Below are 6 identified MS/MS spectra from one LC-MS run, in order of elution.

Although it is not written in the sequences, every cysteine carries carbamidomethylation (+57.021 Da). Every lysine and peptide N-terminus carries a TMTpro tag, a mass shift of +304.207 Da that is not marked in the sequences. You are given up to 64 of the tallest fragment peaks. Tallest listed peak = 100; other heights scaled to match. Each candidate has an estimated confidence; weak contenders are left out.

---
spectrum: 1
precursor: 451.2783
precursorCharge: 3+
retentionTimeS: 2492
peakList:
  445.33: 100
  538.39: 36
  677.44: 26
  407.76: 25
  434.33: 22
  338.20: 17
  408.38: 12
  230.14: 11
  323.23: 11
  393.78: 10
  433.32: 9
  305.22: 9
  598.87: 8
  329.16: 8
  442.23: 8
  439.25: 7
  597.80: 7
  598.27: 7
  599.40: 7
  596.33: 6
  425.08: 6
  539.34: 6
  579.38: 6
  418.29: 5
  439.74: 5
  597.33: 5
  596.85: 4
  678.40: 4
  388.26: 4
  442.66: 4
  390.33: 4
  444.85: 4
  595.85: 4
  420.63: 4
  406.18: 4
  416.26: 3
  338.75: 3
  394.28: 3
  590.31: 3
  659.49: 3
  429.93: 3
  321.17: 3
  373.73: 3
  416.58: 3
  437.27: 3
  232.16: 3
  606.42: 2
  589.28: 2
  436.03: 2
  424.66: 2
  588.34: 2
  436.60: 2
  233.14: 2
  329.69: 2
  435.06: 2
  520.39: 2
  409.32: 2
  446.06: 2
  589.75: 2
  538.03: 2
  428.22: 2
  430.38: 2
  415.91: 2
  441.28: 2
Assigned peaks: 538.39: y2 +SK | 338.20: y3(2+) +H | 406.18: b1 +T | 606.42: b3 +LS | 677.44: b4 +A | 407.76: b5(2+) +H | 433.32: y1-H2O | 434.33: y1-NH3 | 442.23: b6-H2O(2+) | 445.33: precursor-H2O(3+) | 539.34: y2 iso1 | 678.40: b4 iso1
Best hit: TLSAHSK 85%; or something else 15%
Measured neutral mass: 1350.813 Da

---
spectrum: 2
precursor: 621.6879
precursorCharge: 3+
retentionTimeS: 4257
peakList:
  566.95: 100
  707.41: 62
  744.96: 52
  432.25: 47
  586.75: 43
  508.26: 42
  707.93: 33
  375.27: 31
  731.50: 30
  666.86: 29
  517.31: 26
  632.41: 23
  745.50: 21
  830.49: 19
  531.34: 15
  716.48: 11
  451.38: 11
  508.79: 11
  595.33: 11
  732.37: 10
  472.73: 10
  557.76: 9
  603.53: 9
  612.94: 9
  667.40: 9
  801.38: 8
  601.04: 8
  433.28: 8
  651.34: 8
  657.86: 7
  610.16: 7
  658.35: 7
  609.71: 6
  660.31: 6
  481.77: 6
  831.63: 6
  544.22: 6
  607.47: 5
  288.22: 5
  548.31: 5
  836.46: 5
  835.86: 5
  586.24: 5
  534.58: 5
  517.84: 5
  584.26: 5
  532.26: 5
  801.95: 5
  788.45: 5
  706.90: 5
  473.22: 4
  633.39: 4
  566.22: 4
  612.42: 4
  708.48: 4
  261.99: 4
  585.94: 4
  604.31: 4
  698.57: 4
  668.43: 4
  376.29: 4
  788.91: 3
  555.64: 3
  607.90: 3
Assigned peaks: 288.22: y2 +IR | 375.27: y3 +S | 432.25: y4 +G | 531.34: y5 +V | 632.41: y6 +T | 731.50: y7 +V | 830.49: y8 +V | 451.38: y9(2+) +A | 595.33: y12(2+) +GET | 517.31: b8(2+) | 566.95: b9(2+) +V | 666.86: b11(2+) +VT | 716.48: b12(2+) +V | 744.96: b13(2+) +G | 788.45: b14(2+) +S | 508.26: b8-H2O(2+) | 707.41: b12-H2O(2+) | 376.29: y3 iso1 | 433.28: y4 iso1 | 532.26: y5 iso1 | 633.39: y6 iso1 | 831.63: y8 iso1
Best hit: EIAGGETAVVTVGSIR 99%
Measured neutral mass: 1862.042 Da

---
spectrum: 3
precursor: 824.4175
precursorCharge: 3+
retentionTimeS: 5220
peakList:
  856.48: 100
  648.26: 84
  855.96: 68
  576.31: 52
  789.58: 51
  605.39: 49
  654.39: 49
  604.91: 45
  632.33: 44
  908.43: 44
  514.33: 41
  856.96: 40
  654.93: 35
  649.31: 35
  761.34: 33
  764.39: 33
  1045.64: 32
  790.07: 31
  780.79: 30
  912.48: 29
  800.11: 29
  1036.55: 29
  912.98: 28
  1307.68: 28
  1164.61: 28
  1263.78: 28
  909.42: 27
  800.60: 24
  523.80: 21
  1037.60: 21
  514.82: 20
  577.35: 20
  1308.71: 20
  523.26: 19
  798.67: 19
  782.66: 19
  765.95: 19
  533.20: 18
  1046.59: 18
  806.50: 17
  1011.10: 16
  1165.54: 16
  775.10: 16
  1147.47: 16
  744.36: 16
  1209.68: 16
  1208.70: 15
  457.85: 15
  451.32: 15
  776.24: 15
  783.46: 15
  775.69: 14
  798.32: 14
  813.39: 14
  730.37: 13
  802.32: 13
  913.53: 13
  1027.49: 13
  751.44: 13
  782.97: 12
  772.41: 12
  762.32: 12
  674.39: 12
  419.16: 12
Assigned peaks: 419.16: y3 +DER | 533.20: y4 +N | 648.26: y5 +D | 761.34: y6 +I | 908.43: y7 +F | 1036.55: y8 +Q | 1164.61: y9 +Q | 632.33: y10(2+) +V | 576.31: b3 +DGV | 1045.64: b8 | 1208.70: b9 +Y | 604.91: b9(2+) | 1307.68: b10 +V | 654.39: b10(2+) | 782.66: b12(2+) +QQ | 855.96: b13(2+) +F | 912.48: b14(2+) +I | 1147.47: y9-NH3 | 744.36: b5 or y6-NH3 | 1027.49: b16(2+) or b8-H2O | 577.35: b3 iso1 | 649.31: y5 iso1 | 762.32: y6 iso1 | 909.42: y7 iso1 | 1037.60: y8 iso1 | 1046.59: b8 iso1 | 1165.54: y9 iso1 | 1308.71: b10 iso1
Best hit: DGVPASTLYVQQFIDNDER 99%
Measured neutral mass: 2470.231 Da

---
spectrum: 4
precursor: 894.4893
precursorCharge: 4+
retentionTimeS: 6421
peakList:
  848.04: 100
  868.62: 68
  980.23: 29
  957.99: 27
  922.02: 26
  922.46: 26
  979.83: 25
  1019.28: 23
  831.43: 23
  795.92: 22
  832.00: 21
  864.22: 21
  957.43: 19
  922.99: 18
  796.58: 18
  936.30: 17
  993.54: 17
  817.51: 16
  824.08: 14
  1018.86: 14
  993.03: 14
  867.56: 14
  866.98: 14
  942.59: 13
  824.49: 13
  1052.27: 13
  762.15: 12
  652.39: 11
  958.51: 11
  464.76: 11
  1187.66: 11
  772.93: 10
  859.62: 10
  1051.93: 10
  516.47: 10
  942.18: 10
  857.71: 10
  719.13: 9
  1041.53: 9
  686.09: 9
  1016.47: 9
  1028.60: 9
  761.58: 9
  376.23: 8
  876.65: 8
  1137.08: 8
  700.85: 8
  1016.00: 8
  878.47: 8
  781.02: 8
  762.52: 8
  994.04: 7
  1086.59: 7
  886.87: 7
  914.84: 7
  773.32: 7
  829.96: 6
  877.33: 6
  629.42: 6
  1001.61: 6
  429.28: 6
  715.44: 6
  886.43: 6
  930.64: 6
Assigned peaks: 761.58: y4 | 715.44: y12(2+) | 886.87: y15(2+) +NLD | 922.02: y16(2+) +A | 993.54: y18(2+) +AA | 1028.60: y19(2+) +A | 1086.59: y20(2+) +D | 1137.08: y21(2+) +T | 376.23: b1 +A | 866.98: b15(2+) | 1016.00: b18(2+) +ANL | 1187.66: b21(2+) +DDL | 1041.53: b8 or y8-H2O
Best hit: APVDGLALDFTDAAAANLDDLAAAGGLPGKR 99%
Measured neutral mass: 3573.928 Da

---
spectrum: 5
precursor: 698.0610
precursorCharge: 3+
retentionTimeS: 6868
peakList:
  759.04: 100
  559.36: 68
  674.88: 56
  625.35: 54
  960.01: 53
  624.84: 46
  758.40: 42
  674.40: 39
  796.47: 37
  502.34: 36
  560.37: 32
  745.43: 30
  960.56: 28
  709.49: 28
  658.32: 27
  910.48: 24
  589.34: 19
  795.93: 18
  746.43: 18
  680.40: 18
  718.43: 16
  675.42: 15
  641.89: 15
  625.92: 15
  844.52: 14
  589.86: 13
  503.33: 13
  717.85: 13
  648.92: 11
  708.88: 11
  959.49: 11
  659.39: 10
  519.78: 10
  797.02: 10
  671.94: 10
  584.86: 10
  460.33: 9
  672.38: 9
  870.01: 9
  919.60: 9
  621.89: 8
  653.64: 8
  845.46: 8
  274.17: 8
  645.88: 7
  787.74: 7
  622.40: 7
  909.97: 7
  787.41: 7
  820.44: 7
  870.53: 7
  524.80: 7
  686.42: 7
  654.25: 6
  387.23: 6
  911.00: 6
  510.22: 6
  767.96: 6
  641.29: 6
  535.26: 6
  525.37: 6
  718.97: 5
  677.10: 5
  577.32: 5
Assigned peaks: 274.17: y2 +VR | 387.23: y3 +L | 502.34: y4 +D | 559.36: y5 +G | 658.32: y6 +V | 745.43: y7 +S | 844.52: y8 +V | 820.44: b5 | 919.60: b6 +V | 589.34: b8(2+) +EE | 624.84: b9(2+) +A | 674.88: b10(2+) +V | 717.85: b11(2+) +S | 795.93: b13(2+) +VG | 910.48: b15(2+) +DL | 960.01: b16(2+) +V | 641.29: y6-NH3 | 708.88: b11-H2O(2+) | 758.40: b12-H2O(2+) | 503.33: y4 iso1 | 560.37: y5 iso1 | 659.39: y6 iso1 | 746.43: y7 iso1 | 845.46: y8 iso1
Best hit: LMSALVEEAVSVGDLVR 90%
Measured neutral mass: 2091.161 Da

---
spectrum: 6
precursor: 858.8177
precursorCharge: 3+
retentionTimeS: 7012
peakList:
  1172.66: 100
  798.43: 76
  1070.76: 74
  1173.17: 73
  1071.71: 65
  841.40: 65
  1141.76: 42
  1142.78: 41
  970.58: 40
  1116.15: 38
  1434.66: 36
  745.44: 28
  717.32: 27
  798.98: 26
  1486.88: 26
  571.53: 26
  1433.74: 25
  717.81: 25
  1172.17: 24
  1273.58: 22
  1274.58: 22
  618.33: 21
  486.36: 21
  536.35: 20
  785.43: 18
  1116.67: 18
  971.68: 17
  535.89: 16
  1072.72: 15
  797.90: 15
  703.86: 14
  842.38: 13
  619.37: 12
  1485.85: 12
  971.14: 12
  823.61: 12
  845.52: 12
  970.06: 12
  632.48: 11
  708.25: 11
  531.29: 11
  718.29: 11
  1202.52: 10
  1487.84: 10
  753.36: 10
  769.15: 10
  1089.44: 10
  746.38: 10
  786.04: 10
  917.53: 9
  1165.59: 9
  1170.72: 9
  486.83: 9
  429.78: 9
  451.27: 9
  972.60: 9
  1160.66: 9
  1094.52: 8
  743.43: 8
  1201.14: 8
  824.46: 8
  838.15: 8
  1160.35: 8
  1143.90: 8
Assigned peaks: 531.29: y5 | 618.33: y6 +S | 1094.52: y10 | 1433.74: y13 +PEL | 717.81: y13(2+) | 753.36: y14(2+) +A | 632.48: b3 +VLD | 745.44: b4 +I | 1070.76: b7 +LLV | 1141.76: b8 +A | 1172.17: b19(2+) | 1201.14: b20(2+) +G | 970.06: b15-H2O(2+) | 746.38: b4 iso1
Best hit: VLDILLVAPELEM(ox)TVSDALGR 90%
Measured neutral mass: 2573.431 Da

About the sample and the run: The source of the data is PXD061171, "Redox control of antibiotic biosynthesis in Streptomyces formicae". In terms of species, the sample is from Streptomyces formicae. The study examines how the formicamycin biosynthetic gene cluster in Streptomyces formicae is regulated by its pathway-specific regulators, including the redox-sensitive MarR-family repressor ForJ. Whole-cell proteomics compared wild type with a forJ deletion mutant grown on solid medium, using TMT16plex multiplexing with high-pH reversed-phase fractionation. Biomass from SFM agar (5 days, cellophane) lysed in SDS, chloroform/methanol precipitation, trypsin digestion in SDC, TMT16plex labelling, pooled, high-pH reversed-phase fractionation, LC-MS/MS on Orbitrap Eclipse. Experimental condition: material: whole-cell biomass; medium: SFM agar; time: 5 days growth. Protease used: trypsin. For these measurements the instrument was Orbitrap Eclipse and fragmentation was done by CID. MS2 resolution: low (0.5 m/z tolerance).